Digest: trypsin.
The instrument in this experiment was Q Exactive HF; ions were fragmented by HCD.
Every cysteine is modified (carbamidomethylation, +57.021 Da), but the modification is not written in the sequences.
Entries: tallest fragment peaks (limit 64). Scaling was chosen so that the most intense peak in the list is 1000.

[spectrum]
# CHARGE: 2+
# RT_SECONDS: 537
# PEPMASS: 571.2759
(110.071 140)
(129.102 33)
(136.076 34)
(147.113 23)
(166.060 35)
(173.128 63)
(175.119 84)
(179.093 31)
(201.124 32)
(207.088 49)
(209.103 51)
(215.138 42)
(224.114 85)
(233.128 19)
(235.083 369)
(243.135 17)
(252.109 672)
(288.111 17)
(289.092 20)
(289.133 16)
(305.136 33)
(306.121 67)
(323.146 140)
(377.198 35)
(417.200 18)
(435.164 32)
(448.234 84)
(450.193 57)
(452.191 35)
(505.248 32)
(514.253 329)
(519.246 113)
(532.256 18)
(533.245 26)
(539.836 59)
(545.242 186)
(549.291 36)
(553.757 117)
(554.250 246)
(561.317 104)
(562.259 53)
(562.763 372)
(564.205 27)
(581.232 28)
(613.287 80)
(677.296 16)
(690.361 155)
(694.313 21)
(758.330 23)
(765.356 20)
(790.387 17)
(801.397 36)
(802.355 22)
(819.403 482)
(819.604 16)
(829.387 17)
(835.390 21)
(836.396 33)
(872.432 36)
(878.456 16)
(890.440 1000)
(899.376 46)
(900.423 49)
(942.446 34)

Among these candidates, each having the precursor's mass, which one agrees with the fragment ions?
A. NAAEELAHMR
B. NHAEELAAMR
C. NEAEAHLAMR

Option B. Number of matched b and y ions: 3 for A, 15 for B and 5 for C.

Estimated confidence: 99%
Peak annotations: imm H = 110.071, y1+ = 175.119, int. HA = 209.103, int. EL-CO = 215.138, a2+ = 224.114, b2-NH3+ = 235.083, int. EL = 243.135, b2+ = 252.109, y2-NH3+ = 289.133, b3-H2O+ = 305.136, b3-NH3+ = 306.121, b3+ = 323.146, y3+ = 377.198, b4-NH3+ = 435.164, y4+ = 448.234, b4+ = 452.191, y9-H2O++ = 505.248, y9++ = 514.253, y5+ = 561.317, precursor-NH3++ = 562.763, b5-NH3+ = 564.205, b5+ = 581.232, b6-NH3+ = 677.296, y6+ = 690.361, b6+ = 694.313, b7+ = 765.356, y7-H2O+ = 801.397, y7+ = 819.403, b8+ = 836.396, y8-H2O+ = 872.432, y8+ = 890.440